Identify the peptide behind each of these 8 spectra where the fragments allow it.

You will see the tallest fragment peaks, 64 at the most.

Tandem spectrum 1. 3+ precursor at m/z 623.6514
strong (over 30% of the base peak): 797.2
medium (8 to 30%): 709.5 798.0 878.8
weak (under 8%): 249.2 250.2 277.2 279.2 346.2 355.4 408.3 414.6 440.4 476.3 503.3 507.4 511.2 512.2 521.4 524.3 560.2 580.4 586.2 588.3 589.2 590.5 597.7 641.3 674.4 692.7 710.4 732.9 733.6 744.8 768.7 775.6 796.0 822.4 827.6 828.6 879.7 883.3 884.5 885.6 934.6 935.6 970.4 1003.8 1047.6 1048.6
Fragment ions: a2 = 249.2; b2 = 277.2; b6-H2O = 674.4; y6 = 709.5; y6 13C = 710.4; y12²⁺ = 732.9; y13²⁺ = 768.7; y14²⁺ = 797.2; y15²⁺ = 878.8; b8 = 934.6; b9 = 1047.6; b9 13C = 1048.6
Potential peptides: {"IYGAD[Carbamidomethyl]DIELLPEAQHK": 0.40, "IYGADD[Carbamidomethyl]IELLPEAQHK": 0.30}
The site of the modification is ambiguous.
Observed mass: 1867.932 Da

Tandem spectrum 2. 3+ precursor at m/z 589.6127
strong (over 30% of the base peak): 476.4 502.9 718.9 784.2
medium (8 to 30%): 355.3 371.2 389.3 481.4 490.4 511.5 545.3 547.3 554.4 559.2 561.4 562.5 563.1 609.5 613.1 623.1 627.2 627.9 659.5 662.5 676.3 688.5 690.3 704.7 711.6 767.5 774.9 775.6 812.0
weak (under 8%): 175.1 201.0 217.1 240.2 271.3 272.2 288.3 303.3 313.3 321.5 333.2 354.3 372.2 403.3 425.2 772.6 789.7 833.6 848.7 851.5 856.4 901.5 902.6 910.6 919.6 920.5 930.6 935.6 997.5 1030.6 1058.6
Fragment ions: y3 = 389.3; y4 = 476.4; y8-H2O²⁺ = 481.4; y8²⁺ = 490.4; b6 = 659.5; y11²⁺ = 676.3; b12²⁺ = 690.3; y6 = 704.7; y13²⁺ = 784.2; y7-H2O = 833.6; y14²⁺ = 848.7; y7 = 851.5
Potential peptides: {"AESQS[Formyl]QEKM[Oxidation]DISTLR": 0.55, "AES[Formyl]QSQEKM[Oxidation]DISTLR": 0.30}
The site of the modification is ambiguous.
Species: Homo sapiens
Observed mass: 1765.816 Da

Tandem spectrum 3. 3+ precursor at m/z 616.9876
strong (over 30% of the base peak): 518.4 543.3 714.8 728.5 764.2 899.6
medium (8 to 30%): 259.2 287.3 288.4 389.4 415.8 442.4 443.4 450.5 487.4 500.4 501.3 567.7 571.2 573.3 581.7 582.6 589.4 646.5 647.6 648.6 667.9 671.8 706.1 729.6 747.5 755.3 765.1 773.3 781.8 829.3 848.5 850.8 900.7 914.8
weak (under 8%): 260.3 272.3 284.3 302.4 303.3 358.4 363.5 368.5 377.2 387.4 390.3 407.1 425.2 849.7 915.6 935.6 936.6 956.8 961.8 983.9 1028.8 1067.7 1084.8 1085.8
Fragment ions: a2 = 259.2; b2 = 287.3; a3 = 358.4; y3 = 389.4; y3 13C = 390.3; b4 = 443.4; b5 = 500.4; b9²⁺ or y4-NH3 = 501.3; y4 = 518.4; y5 = 646.5; y5 13C = 647.6; b7 = 728.5; y6 = 747.5; b14²⁺ or y14²⁺ = 781.8; y7 = 848.5; y7 13C = 849.7; y8 = 935.6
Potential peptides: {"[Delta:H(2)C(2)]-LFVGGLDWSTTQETLR": 0.90}
Modifications: an acetaldehyde adduct on the N-terminus
Species: Homo sapiens
Observed mass: 1847.941 Da
Order taken from the database: L1-F2, V3-G4, L6-D7, T14-R16

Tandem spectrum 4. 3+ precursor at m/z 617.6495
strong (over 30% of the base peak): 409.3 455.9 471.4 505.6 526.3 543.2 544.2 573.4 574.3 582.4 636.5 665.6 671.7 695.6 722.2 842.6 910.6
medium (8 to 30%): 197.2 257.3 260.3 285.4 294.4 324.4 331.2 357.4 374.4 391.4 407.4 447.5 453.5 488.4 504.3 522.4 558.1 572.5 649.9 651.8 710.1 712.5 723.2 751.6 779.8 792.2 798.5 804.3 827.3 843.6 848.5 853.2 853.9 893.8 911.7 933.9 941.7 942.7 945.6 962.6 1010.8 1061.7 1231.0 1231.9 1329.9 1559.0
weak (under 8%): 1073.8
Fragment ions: b2 = 257.3; y2 = 294.4; y3-H2O = 391.4; y3 = 409.3; b4 = 453.5; y7²⁺ = 455.9; b8²⁺ = 471.4; y8²⁺ = 505.6; y4 = 522.4; b11²⁺ = 665.6; b6 = 695.6; b12²⁺ = 722.2; b13²⁺ = 779.8; b7 = 842.6; b7 13C = 843.6; b14²⁺ or y14-H2O²⁺ = 853.2; y7 = 910.6; y7 13C = 911.7; b8 = 941.7; b8 13C = 942.7; a9 = 1073.8; b11 = 1329.9
Potential peptides: {"[Carbamidomethyl]-AQPVIEFVC[Carbamidomethyl]EVLDFK": 0.60, "AQPVIE[Carbamidomethyl]FVC[Carbamidomethyl]EVLDFK": 0.10}
The site of the modification is ambiguous.
Observed mass: 1849.927 Da

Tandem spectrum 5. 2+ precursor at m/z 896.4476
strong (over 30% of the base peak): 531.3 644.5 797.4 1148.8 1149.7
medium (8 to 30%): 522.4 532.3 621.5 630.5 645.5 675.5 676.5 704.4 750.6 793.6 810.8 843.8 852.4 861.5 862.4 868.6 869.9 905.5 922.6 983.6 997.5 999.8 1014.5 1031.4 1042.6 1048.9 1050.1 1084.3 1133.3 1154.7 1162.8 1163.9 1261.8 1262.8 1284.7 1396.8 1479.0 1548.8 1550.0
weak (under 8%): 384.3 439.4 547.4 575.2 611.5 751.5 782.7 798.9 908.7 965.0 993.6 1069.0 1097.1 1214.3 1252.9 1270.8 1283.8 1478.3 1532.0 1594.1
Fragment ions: b3 = 384.3; b4 = 531.3; b4 13C = 532.3; y10²⁺ = 575.2; y6 = 630.5; b5 = 644.5; b5 13C = 645.5; y7 = 793.6; y8-NH3 = 905.5; y8 = 922.6; b8 = 999.8; y10 = 1148.8; y10 13C = 1149.7; b9 = 1162.8; b9 13C = 1163.9; y11 = 1261.8; y11 13C = 1262.8; b13-NH3 = 1532.0; b13 = 1548.8
Potential peptides: {"[Formyl]-LELFLPEEYPM[Oxidation]AAPK": 0.90}
Modifications: formylation on the N-terminus and oxidation on M11
Species: Homo sapiens
Observed mass: 1790.881 Da
Order taken from the database: L1-L3, P6-E7, P10-A13, P14-K15

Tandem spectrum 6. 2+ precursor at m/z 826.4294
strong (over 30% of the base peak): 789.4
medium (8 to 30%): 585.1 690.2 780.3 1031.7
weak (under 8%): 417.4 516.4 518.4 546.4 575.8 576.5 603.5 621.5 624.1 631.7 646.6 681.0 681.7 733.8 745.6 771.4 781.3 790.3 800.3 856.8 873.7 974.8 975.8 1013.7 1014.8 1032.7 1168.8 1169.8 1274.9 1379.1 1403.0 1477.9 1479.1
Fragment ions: y3 = 417.4; y10²⁺ = 585.1; b5-H2O = 603.5; b5 = 621.5; y5 = 631.7; y12²⁺ = 690.2; y13²⁺ = 733.8; y6 = 745.6; y7 = 873.7; y8 = 974.8; y8 13C = 975.8; y9-H2O = 1013.7; y9-NH3 = 1014.8; y9 = 1031.7; y9 13C = 1032.7; y10 = 1168.8; y10 13C = 1169.8; b13 = 1477.9; b13 13C = 1479.1
Potential peptides: {"[Carbamidomethyl]-ESPLHGTQNTINKR": 0.60, "E[Carbamidomethyl]SPLHGTQNTINKR": 0.30}
The site of the modification is ambiguous.
Species: Gallus gallus
Observed mass: 1650.844 Da

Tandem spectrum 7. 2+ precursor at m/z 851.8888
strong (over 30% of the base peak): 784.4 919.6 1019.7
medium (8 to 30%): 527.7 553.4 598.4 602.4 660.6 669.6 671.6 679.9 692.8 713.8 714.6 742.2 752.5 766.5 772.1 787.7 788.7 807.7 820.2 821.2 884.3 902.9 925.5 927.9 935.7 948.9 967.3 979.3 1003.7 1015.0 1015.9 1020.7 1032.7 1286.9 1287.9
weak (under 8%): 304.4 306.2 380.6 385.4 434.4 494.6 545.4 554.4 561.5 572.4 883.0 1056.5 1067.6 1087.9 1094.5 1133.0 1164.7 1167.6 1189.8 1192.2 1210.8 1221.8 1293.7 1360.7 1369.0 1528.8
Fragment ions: y3 = 434.4; b6 = 671.6; y12²⁺ = 679.9; y13-H2O²⁺ = 714.6; b7-H2O = 766.5; y14-H2O²⁺ = 772.1; b7 = 784.4; y8 = 919.6; y9 = 1032.7; b10 = 1067.6; b13 = 1369.0; b14 = 1528.8
Potential peptides: {"[Formyl]-NDSPTQIPVSSDVC[Carbamidomethyl]R": 0.35}
Observed mass: 1701.763 Da

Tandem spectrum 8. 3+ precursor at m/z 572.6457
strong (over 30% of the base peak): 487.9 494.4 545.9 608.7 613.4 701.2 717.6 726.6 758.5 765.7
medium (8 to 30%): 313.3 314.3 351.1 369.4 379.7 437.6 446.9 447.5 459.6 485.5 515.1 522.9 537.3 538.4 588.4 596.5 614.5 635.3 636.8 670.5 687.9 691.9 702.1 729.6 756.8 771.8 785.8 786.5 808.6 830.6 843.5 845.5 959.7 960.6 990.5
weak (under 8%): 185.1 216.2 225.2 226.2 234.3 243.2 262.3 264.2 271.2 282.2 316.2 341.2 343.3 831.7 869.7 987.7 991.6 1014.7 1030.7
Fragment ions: y6³⁺ = 243.2; b2 = 316.2; y3 = 343.3; y7²⁺ = 437.6; y8²⁺ = 494.4; y5-NH3 = 596.5; y5 = 613.4; y5 13C = 614.5; y11²⁺ = 701.2; y6 = 726.6; b5 = 729.6; y12²⁺ = 765.7; b12²⁺ = 785.8; b6 = 843.5; y8 = 987.7; b7 = 990.5; b7 13C = 991.6
Potential peptides: {"WEKLD[Carbamidomethyl]NFINRPVK": 0.65, "WEK[Carbamidomethyl]LDNFINRPVK": 0.05}
The site of the modification is ambiguous.
Observed mass: 1714.915 Da

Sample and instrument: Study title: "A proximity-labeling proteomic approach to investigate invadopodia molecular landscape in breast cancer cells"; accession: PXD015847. Material from Homo sapiens was analysed. The protease here was trypsin. Instrument: LTQ Orbitrap Velos. Fragment masses are of low resolution, good to about 0.5 m/z.